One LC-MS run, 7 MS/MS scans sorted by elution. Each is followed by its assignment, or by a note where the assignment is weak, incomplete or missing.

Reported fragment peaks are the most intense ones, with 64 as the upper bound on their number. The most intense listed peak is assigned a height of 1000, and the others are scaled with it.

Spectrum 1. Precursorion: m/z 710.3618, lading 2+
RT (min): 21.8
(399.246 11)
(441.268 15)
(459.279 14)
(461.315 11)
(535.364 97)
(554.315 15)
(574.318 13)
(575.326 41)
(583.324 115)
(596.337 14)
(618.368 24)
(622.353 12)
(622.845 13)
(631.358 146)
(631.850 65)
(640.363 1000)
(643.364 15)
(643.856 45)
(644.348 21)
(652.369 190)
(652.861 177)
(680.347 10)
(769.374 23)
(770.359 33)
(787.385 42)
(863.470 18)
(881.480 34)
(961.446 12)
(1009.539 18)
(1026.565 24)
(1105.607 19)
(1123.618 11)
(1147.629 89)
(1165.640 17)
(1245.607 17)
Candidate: (tmtpro)-RGS(ph)FEAGRR (probable)
Matched intensity: 8% | Residues the ladder does not order: G2-E5, A6-R8
Labelled peaks: 459.279 y4, 461.315 b1, 961.446 b5, 1245.607 b8, 441.268 y4-H2O, 863.470 b5-H3PO4, 1147.629 b8-H3PO4, 574.318 b8-H3PO4(2+)

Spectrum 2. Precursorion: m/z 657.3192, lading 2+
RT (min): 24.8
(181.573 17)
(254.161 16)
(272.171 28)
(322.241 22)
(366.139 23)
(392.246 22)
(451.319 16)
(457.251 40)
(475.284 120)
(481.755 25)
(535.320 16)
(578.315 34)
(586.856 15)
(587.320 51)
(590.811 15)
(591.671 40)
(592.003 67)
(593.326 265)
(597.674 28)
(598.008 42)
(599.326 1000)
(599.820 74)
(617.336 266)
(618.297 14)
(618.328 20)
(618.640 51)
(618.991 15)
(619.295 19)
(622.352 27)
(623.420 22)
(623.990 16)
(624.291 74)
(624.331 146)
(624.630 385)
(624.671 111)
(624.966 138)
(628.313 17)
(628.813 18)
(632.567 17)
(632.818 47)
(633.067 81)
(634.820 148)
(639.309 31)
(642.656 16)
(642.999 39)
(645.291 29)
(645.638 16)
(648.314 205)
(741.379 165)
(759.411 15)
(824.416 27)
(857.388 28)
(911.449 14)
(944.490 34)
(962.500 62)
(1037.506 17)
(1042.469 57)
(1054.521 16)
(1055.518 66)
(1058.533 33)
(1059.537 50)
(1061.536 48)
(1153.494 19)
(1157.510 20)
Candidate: (tmtpro)-ST(ph)FHGQPR (confident)
Matched intensity: 17% | Residues the ladder does not order: F3-H4, G5-Q6, P7-R8
Labelled peaks: 272.171 y2, 457.251 y4, 741.379 y6, 392.246 b1, 857.388 b4, 1042.469 b6, 254.161 y2-H2O, 824.416 y7-H3PO4, 475.284 b2-H3PO4, 622.352 b3-H3PO4, 759.411 b4-H3PO4, 944.490 b6-H3PO4, 648.314 precursor-H2O(2+)

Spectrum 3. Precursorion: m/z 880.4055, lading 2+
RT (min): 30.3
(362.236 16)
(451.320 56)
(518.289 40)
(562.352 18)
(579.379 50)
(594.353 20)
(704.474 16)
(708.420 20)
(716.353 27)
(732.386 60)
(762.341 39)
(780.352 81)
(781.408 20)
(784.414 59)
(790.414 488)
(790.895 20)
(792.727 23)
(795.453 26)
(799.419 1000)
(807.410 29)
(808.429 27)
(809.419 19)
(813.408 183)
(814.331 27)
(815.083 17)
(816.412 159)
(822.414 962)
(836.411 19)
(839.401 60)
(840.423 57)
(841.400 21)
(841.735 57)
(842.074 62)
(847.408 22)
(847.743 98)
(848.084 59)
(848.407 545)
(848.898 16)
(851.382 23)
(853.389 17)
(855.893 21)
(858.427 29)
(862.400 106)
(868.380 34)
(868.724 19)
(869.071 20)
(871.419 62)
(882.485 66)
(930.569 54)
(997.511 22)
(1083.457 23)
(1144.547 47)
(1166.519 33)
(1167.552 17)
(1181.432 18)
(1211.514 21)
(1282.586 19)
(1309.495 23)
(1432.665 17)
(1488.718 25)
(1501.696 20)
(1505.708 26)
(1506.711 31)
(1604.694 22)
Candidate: (tmtpro)-GSS(ph)M(ox)DSSEQK(tmtpro) (likely); (tmtpro)-GS(ph)SM(ox)DSSEQK(tmtpro) (unlikely)
Labelled peaks (best match): 451.320 y1, 579.379 y2, 708.420 y3, 795.453 y4, 882.485 y5, 997.511 y6, 1144.547 y7, 362.236 b1, 1181.432 b8, 1309.495 b9, 562.352 y2-NH3, 518.289 b3-H3PO4, 780.352 b5-H3PO4, 814.331 b5-CH4SO, 1083.457 b8-H3PO4, 1211.514 b9-H3PO4, 848.407 precursor-CH4SO(2+)

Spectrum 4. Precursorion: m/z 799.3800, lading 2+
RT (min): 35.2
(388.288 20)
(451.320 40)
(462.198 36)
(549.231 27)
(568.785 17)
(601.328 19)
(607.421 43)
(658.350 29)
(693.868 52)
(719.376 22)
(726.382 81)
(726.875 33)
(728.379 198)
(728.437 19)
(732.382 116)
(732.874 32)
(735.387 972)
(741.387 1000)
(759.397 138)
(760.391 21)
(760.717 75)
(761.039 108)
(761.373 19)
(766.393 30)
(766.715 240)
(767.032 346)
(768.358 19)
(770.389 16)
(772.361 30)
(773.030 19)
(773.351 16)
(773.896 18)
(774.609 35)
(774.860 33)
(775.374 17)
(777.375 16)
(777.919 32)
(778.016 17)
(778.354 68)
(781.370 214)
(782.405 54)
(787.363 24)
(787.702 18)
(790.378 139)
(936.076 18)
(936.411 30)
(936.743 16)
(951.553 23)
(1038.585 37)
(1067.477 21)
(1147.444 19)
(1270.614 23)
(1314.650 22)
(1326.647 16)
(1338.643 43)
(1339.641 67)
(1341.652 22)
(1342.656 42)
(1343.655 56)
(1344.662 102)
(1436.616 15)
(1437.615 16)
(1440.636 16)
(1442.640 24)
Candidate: (ac)-AANYSSTSS(ph)RK(tmtpro) (possible); (ac)-AANYSS(ph)TSSRK(tmtpro) (unlikely); (ac)-AANYSSTS(ph)SRK(tmtpro) (unlikely); (ac)-AANYSST(ph)SSRK(tmtpro) (unlikely)
Labelled peaks (best match): 451.320 y1, 607.421 y2, 568.785 y7(2+), 462.198 b4, 549.231 b5, 1147.444 b10, 951.553 y6-H3PO4, 1038.585 y7-H3PO4, 601.328 y8-H3PO4(2+), 658.350 y9-H3PO4(2+), 693.868 y10-H3PO4(2+), 790.378 precursor-H2O(2+)

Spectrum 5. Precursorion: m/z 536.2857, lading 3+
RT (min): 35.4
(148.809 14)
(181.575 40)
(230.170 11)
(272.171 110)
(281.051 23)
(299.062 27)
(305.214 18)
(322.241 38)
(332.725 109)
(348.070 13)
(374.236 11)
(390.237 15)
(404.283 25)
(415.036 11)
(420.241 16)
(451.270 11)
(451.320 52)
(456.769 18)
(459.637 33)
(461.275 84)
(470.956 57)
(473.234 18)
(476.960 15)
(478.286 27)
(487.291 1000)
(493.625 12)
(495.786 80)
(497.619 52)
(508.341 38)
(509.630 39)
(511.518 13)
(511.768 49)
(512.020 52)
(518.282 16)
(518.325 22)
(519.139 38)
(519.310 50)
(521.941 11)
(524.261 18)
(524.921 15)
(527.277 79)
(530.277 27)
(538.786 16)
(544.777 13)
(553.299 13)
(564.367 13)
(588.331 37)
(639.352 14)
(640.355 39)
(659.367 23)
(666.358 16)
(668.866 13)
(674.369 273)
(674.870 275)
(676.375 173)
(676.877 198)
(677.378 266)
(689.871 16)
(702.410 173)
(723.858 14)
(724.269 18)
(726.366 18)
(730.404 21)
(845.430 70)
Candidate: (tmtpro)-VDS(ph)AADRGK(tmtpro) (confident)
Matched intensity: 16% | Residues the ladder does not order: none
Labelled peaks: 451.320 y1, 508.341 y2, 332.725 y3(2+), 390.237 y4(2+), 461.275 y6(2+), 544.777 y7(2+), 404.283 b1, 519.310 b2, 495.786 y7-H3PO4(2+), 553.299 y8-H3PO4(2+), 588.331 b3-H3PO4, 659.367 b4-H3PO4, 730.404 b5-H3PO4, 845.430 b6-H3PO4, 530.277 precursor-H2O(3+), 305.214 tag ion

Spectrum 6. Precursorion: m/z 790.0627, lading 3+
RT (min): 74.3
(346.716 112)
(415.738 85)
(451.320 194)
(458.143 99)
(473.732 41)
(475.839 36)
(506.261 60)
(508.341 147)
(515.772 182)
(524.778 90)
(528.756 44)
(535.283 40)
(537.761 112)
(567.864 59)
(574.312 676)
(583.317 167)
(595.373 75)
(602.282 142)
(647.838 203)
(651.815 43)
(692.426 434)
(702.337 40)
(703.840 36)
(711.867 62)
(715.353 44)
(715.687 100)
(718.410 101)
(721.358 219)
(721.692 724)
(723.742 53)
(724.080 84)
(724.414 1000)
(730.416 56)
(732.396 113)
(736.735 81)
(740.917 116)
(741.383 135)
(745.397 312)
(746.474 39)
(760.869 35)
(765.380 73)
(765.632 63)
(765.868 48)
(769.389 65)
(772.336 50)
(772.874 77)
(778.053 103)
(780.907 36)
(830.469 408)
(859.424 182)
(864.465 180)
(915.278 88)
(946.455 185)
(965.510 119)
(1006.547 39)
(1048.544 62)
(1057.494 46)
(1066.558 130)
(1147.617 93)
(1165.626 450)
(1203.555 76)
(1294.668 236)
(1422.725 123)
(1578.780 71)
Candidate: (tmtpro)-TETDITTVEQSS(ph)PSGK(tmtpro) (confident)
Matched intensity: 36% | Residues the ladder does not order: T1-I5
Labelled peaks: 451.320 y1, 508.341 y2, 595.373 y3, 692.426 y4, 346.716 y4(2+), 859.424 y5, 946.455 y6, 473.732 y6(2+), 537.761 y7(2+), 1203.555 y8, 602.282 y8(2+), 651.815 y9(2+), 702.337 y10(2+), 864.465 b5, 965.510 b6, 1066.558 b7, 1165.626 b8, 1294.668 b9, 1422.725 b10, 1057.494 y7-NH3, 528.756 y7-H2O(2+), 1048.544 b7-H2O, 1147.617 b8-H2O, 1578.780 b12-H3PO4

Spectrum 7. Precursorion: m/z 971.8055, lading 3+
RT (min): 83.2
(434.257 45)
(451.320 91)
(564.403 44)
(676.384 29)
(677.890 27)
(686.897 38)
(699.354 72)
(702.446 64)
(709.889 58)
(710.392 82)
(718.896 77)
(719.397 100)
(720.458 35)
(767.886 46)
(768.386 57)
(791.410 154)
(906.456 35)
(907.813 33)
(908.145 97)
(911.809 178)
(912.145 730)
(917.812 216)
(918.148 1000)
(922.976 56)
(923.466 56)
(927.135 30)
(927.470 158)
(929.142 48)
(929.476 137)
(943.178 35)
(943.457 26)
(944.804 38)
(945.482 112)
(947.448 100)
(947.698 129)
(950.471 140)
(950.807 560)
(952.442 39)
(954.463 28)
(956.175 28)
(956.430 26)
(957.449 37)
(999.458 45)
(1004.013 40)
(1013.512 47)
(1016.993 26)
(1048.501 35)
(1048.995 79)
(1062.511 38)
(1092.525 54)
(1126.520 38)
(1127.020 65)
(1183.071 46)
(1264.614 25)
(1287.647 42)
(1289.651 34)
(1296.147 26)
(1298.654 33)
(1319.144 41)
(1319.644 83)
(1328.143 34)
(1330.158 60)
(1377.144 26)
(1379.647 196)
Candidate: (tmtpro)-ELEDATETADAM(ox)NREVSS(ph)LK(tmtpro) (possible); (tmtpro)-ELEDATETADAM(ox)NREVS(ph)SLK(tmtpro) (possible)
Labelled peaks (best match): 451.320 y1, 564.403 y2, 767.886 y10(2+), 434.257 b1, 676.384 b3, 791.410 b4, 1264.614 b9, 1379.647 b10, 1048.501 b16(2+), 720.458 y4-H3PO4, 718.896 y10-H3PO4(2+), 945.482 b6-H2O, 1126.520 b18-H3PO4(2+), 1183.071 b19-H3PO4(2+), 950.471 precursor-CH4SO(3+), 719.397 y10-H3PO4(2+)+i, 768.386 y10(2+)+i, 1048.995 b16(2+)+i, 1127.020 b18-H3PO4(2+)+i

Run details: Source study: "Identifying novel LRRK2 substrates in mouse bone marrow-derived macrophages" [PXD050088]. The sample was prepared from Mus musculus. The study asks how the Parkinson's disease-linked LRRK2 G2019S variant, and a kinase-dead D1994A mutant, change LRRK2 substrate phosphorylation in mouse bone marrow-derived macrophages after lysosomal damage. Wild-type and mutant macrophages, untreated or treated with LLOMe, were compared by TMTpro 16-plex proteomics and phosphoproteomics with four replicates per condition. Recorded for this sample: material: bone marrow-derived macrophages. Digestion enzyme: trypsin. Mass spectrometer: Orbitrap Eclipse. Fragmentation method: CID.